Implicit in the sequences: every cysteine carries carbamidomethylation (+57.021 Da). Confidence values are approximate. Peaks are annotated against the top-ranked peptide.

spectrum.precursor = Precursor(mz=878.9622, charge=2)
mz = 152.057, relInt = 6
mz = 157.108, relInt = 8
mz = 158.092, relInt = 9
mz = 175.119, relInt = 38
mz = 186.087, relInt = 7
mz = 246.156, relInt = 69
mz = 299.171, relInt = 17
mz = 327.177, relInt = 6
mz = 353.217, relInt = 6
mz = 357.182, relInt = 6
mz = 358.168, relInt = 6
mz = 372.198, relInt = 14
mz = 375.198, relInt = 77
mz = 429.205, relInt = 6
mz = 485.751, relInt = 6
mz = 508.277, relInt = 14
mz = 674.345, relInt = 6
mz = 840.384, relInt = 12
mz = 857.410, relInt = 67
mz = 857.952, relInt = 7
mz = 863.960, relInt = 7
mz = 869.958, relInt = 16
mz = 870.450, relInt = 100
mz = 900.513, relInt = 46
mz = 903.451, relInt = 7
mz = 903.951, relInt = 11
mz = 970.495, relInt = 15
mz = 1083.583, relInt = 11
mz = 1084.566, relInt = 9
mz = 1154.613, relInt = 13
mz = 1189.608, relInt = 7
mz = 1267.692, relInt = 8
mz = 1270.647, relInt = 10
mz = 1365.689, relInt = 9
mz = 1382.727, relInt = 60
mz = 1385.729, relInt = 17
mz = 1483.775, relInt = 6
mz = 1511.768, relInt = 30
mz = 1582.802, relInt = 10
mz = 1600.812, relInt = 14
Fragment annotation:
175.119 y1 +R
246.156 y2 +A
375.198 y3 +E
674.345 y6 +ALD
900.513 y8 +IL
508.277 y9^2 +D
1189.608 y11 +SS
1385.729 y13 +PV
1600.812 y16 +GSA
372.198 b4
857.410 b9
429.205 b9^2
970.495 b10 +I
485.751 b10^2
1083.583 b11 +L
1154.613 b12 +A
1267.692 b13 +L
1382.727 b14 +D
1511.768 b15 +E
1582.802 b16 +A
157.108 y1-H2O
158.092 y1-NH3
357.182 y3-H2O
358.168 y3-NH3
1084.566 y10-H2O
1270.647 y12-H2O
840.384 b9-NH3
1365.689 b14-NH3
1483.775 a15
869.958 parent-H2O^2
870.450 parent-NH3^2
Possible sequences:
1. RGSAPVSSDILALDEAR - firm
Molecular formula: C73H125N23O27 | Error: -1.0 ppm | Cleavages seen: 12 of 16 | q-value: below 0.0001 | Source protein: Serine--tRNA ligase (serS, Q5LR07) | Location: 21-37 | Species: Ruegeria pomeroyi | Residues whose order the peaks leave open: G2-A4, P5-V6

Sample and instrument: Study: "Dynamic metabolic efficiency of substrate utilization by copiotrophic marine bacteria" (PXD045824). The study's record names Alteromonas macleodii and Ruegeria pomeroyi DSS-3. Conditions of this sample: strain: DSS-3; material: cells; medium: glucose + acetate. Digestion enzyme: trypsin. The instrument in this experiment was Orbitrap Fusion.